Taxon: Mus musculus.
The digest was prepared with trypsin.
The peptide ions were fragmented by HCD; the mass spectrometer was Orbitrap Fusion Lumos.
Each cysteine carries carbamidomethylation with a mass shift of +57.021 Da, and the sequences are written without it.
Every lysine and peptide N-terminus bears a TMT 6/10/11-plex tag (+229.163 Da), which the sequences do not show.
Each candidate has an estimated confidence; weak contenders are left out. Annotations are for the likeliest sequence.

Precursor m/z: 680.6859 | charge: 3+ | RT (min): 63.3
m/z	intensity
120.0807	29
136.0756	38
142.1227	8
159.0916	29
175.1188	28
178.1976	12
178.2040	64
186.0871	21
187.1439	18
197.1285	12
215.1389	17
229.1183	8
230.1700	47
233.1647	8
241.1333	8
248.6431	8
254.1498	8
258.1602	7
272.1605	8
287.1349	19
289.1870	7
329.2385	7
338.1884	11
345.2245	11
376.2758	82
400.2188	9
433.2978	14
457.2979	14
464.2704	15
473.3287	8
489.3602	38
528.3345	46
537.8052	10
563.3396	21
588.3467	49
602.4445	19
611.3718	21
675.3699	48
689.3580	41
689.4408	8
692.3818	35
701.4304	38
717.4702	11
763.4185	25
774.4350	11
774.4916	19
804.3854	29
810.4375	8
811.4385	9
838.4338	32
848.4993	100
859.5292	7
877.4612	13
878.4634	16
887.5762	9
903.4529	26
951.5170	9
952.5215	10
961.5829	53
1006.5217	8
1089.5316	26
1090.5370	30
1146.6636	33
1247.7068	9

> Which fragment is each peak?
136.0756 is Imm-Y | 159.0916 is Imm-W | 175.1188 is y1 | 230.1700 is tag ion | 329.2385 is b1 | 345.2245 is y3 | 457.2979 is b2 | 528.3345 is b3 | 611.3718 is b4-CH4SO | 675.3699 is b4 | 689.3580 is y7 | 774.4350 is b5-CH4SO | 804.3854 is y8 | 810.4375 is a5 | 838.4338 is b5 | 903.4529 is y9 | 951.5170 is b6 | 952.5215 is b6 iso1 | 1089.5316 is y10 | 1090.5370 is y10 iso1

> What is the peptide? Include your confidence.
#1 VQAM(ox)YIWVDGTGEGLR, probability 0.99
Likely interfering peptide: AYVEANQM(ox)LGDLIK/3 at m/z 680.38, with 376.2758 is y1 | 464.2704 is b2 | 489.3602 is y2 | 563.3396 is b3 | 602.4445 is y3 | 692.3818 is b4 | 717.4702 is y4 | 763.4185 is b5 | 774.4916 is y5 | 877.4612 is b6 | 887.5762 is y6